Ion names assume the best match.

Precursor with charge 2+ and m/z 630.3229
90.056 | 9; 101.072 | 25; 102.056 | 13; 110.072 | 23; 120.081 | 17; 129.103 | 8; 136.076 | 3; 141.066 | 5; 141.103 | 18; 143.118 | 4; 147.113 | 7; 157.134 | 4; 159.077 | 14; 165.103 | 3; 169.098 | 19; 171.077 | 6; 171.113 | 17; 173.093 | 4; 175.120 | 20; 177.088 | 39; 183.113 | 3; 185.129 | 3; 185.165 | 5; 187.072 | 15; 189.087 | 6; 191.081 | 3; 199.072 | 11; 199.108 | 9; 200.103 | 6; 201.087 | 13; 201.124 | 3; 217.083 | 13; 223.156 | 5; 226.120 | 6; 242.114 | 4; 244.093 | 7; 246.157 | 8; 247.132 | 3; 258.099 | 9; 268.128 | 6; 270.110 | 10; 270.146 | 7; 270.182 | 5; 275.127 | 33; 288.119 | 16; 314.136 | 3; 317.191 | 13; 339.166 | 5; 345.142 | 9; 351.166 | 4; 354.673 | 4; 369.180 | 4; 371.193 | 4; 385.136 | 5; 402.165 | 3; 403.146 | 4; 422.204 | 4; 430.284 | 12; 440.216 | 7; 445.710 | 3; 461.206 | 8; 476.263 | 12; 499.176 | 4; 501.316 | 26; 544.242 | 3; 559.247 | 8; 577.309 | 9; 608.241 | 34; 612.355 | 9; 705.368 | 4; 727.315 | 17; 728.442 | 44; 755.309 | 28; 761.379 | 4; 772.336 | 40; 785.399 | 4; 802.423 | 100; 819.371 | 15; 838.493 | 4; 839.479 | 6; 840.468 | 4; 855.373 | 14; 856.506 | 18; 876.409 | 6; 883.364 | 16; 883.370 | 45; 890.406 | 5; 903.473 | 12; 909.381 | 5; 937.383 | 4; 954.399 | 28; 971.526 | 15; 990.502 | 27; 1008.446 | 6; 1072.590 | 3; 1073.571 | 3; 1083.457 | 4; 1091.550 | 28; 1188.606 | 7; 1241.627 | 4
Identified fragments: y7 at 802.423 | y10 at 1091.550 | y9 at 990.502 | Q immonium at 101.072 | y1 at 175.120 | b2 at 169.098 | a2 at 141.103 | F immonium at 120.081 | y8 at 903.473 | y4 at 476.263 | y5 at 577.309 | y11 at 1188.606 | b3 at 270.146 | b5-H2O at 440.216 | b4-H2O at 339.166 | y6 at 705.368 | y7-NH3 at 785.399
Proposed peptides: {"APTSTPQTPFGR": "99%"}
Chemical formula: C55H86N16O18; Calculated mass: 1258.6306 Da; Precursor mass error: +0.5 ppm; Cleavages seen: 9 of 11; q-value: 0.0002; Protein match: 4-hydroxy-tetrahydrodipicolinate synthase (dapA2, A0ABY3YXS4); Position in protein: 2-13; Organism: Streptomyces rimosus; Observed mass: 1258.631 Da; Order not fixed by the main ion series: P9-G11

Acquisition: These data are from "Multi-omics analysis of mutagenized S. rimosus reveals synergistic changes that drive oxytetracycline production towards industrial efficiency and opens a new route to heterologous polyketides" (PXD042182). Organism: Streptomyces rimosus subsp. rimosus. Multi-omics comparison of wild-type Streptomyces rimosus with a classical-mutagenesis oxytetracycline hyperproducer, and a derivative in which the oxytetracycline cluster was deleted, grown in mannitol minimal medium. Label-free proteomes were taken during the oxytetracycline production phase (24 h) in biological triplicates. The runs here are MaxQuant peak-list partitions that each contain spectra from all samples. Sample conditions: material: cells. The protease here was trypsin. Which instrument? Q Exactive HF. Multiply charged fragments may be listed at their singly charged m/z, since the data were charge-deconvoluted.